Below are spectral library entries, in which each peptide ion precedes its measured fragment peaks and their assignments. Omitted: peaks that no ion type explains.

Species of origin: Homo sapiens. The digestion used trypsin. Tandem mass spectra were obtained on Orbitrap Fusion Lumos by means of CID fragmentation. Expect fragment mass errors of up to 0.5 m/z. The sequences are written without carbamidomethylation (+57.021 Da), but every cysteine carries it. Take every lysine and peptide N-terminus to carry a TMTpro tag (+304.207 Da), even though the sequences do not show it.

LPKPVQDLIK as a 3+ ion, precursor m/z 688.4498
390.4 : 0.154 "a1"
418.4 : 0.521 "b1"
419.3 : 0.104 "b1+i"
451.4 : 0.594 "y1"
452.4 : 0.207 "y1+i"
474.4 : 0.362 "b3²⁺"
564.5 : 0.418 "y2"
572.5 : 0.130 "b5²⁺"
636.3 : 0.211 "b6²⁺"
677.6 : 0.712 "y3"
678.6 : 0.114 "y3+i"
693.9 : 0.144 "b7²⁺"
792.5 : 0.206 "y4"
806.9 : 0.697 "b9²⁺"
823.6 : 1.000 "y9²⁺"
1116.6 : 0.117 "y7"
1117.7 : 0.098 "y7+i"
Confidence: 99%

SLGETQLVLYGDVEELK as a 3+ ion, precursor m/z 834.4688
451.3 : 1.000 "y1"
452.2 : 0.283 "y1+i"
564.4 : 0.362 "y2"
565.5 : 0.113 "y2+i"
566.9 : 0.230 "b8²⁺"
623.3 : 0.223 "b9²⁺"
685.4 : 0.077 "y9²⁺"
691.5 : 0.111 "b4"
693.4 : 0.265 "y3"
705.0 : 0.167 "b10²⁺"
733.5 : 0.090 "b11²⁺"
822.5 : 0.225 "y4"
840.5 : 0.089 "b13²⁺"
969.4 : 0.155 "b15²⁺"
970.5 : 0.504 "y14²⁺"
1026.5 : 0.590 "b16²⁺"
1093.5 : 0.109 "y7"
1132.6 : 0.304 "b8"
1245.8 : 0.102 "b9"
1408.7 : 0.095 "b10"
Confidence: 99%

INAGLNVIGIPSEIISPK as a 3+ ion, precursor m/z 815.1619
451.3 : 0.289 "y1"
548.4 : 1.000 "y2"
549.4 : 0.335 "y2+i"
578.8 : 0.194 "b9²⁺"
587.8 : 0.157 "y8²⁺"
635.4 : 0.706 "y3"
748.5 : 0.190 "y4"
849.0 : 0.183 "b14²⁺"
905.1 : 0.152 "b15²⁺"
921.2 : 0.223 "y15²⁺"
986.6 : 0.117 "b7"
997.4 : 0.095 "b17²⁺"
1013.5 : 0.135 "y17²⁺"
1099.6 : 0.121 "b8"
1174.7 : 0.320 "y8"
1269.8 : 0.666 "b10"
Confidence: 99%

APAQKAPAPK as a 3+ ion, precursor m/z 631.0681
348.2 : 0.023 "a1"
376.3 : 0.105 "b1"
377.2 : 0.014 "b1+i"
516.3 : 1.000 "a3"
548.4 : 0.199 "y2"
549.5 : 0.042 "y2+i"
552.9 : 0.082 "b5²⁺"
588.4 : 0.398 "b6²⁺"
610.4 : 0.029 "y6²⁺"
672.4 : 0.166 "b4 or b8²⁺"
716.5 : 0.249 "y4"
717.5 : 0.066 "y4+i"
758.5 : 0.178 "y9²⁺"
787.4 : 0.039 "y5"
1175.8 : 0.012 "b6"
1343.8 : 0.014 "b8"
Confidence: 99%

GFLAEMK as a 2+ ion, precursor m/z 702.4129
451.4 : 1.000 "y1"
509.3 : 0.303 "b2"
582.3 : 0.359 "y2"
622.3 : 0.248 "b3"
782.4 : 0.239 "y4"
822.5 : 0.379 "b5"
895.4 : 0.417 "y5"
953.5 : 0.270 "b6"
Confidence: 95%